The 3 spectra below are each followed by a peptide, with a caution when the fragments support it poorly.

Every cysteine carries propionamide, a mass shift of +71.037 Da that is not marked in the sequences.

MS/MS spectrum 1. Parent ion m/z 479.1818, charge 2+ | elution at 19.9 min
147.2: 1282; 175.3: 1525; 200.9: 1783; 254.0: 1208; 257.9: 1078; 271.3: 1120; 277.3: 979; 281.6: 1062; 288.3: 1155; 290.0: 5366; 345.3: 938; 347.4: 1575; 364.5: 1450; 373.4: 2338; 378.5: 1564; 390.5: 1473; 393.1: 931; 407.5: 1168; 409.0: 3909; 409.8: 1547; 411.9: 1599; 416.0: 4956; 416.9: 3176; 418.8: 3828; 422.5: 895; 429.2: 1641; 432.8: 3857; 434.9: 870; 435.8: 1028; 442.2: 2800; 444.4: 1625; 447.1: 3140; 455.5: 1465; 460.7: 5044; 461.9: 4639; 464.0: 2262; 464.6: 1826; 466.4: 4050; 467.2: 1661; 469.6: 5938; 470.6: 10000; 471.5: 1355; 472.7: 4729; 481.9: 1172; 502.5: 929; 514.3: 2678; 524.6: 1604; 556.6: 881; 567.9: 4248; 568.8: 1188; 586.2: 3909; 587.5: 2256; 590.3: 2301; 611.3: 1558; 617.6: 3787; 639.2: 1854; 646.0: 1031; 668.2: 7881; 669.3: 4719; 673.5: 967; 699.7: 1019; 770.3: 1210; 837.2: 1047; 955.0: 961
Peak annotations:
mz,ion
393.1,y3
611.3,y5
668.2,y6
290.0,b2
470.6,parent-H2O^2+
First choice: CDGM[Oxidation]ASMR
Conf.: 80%
Other possibilities: CDGMASM[Oxidation]R, 10%
The doubt is over which residue is modified.
Species: Desulfovibrio falkowii; Precursor neutral mass: 956.349 Da

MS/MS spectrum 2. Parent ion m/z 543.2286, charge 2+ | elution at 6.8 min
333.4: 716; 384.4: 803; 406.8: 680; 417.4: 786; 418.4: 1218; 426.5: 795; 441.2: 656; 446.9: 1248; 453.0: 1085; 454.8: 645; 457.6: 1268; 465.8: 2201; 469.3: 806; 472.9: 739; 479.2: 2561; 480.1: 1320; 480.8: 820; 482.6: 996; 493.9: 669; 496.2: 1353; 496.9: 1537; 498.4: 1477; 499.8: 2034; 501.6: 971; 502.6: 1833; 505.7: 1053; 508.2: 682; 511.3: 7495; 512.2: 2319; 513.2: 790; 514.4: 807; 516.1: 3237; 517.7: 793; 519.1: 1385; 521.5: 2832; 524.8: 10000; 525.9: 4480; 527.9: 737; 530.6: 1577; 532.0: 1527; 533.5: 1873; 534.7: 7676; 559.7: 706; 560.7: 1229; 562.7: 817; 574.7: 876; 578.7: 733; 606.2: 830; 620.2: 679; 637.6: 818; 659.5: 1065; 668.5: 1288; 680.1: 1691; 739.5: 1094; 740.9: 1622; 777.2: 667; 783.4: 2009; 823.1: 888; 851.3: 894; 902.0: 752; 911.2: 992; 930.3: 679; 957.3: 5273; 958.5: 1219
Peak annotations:
mz,ion
668.5,y6
783.4,y7
957.3,y8
479.2,y8^2+
418.4,b3
606.2,b5
911.2,b8
958.5,y8 iso1
First choice: KCDGMASM[Oxidation]R
Conf.: 90%
Modifications: oxidation on M8; Calculated monoisotopic mass: 1084.4464 Da; Species: Desulfovibrio falkowii; Precursor neutral mass: 1084.443 Da

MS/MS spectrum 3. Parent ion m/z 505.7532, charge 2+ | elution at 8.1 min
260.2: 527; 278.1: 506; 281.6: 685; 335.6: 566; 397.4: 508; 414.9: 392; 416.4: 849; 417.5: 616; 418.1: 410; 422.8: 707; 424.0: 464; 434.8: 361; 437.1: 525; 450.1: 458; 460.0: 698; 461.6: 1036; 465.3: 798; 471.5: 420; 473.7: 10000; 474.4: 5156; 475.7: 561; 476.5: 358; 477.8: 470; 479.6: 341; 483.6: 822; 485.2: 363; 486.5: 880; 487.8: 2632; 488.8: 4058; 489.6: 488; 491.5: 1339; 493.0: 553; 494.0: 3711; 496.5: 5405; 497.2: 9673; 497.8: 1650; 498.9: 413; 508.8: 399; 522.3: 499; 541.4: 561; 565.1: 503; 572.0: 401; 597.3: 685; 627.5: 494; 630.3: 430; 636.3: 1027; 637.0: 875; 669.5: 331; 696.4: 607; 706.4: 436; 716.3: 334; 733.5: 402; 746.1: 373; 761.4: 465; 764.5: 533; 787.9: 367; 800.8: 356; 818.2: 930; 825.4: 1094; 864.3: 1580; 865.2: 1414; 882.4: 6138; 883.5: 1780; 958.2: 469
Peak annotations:
mz,ion
278.1,y2
450.1,y4
597.3,y5
696.4,y6
825.4,y7
882.4,y8
733.5,b7
864.3,b8
260.2,y2-H2O
716.3,b7-NH3
497.2,parent-H2O^2+
883.5,y8 iso1
First choice: KGEVM[Oxidation]ATMK
Conf.: 99%
Modifications: oxidation on M5; Calculated monoisotopic mass: 1009.4936 Da; Species: Desulfovibrio falkowii; Precursor neutral mass: 1009.492 Da

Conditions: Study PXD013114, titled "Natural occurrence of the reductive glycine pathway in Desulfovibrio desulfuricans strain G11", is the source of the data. Organism(s): Desulfovibrio falkowii. The proteins were cleaved with trypsin. Instrument: LTQ Orbitrap, CID. Fragment tolerance: 0.5 m/z.